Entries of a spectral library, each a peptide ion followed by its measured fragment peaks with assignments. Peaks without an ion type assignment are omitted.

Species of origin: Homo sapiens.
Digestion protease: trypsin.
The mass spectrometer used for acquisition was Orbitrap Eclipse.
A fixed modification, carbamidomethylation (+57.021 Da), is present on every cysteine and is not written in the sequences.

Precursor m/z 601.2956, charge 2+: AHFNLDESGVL
86.096 28 [imm. L/I]
102.054 9 [imm. E]
120.081 14 [imm. F]
132.101 28 [y1]
231.170 10 [y2]
356.173 11 [b3]
448.699 13 [b8-18(2+)]
583.301 18 [b5]
698.326 29 [b6]
827.374 17 [b7]
953.414 50 [b9-18]
971.422 100 [b9]
1070.485 21 [b10]
Estimated probability: 0.99

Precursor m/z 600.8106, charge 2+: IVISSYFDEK
86.096 30 [imm. L/I]
120.080 19 [imm. F]
129.102 9 [y1-18]
136.075 9 [imm. Y]
173.128 15 [int(IS-28)]
185.164 79 [a2]
201.123 8 [int(IS)]
213.159 51 [b2]
538.253 11 [y4]
701.316 10 [y5]
788.353 22 [y6]
875.379 61 [y7]
988.463 100 [y8]
1087.513 19 [y9]
Estimated probability: 0.99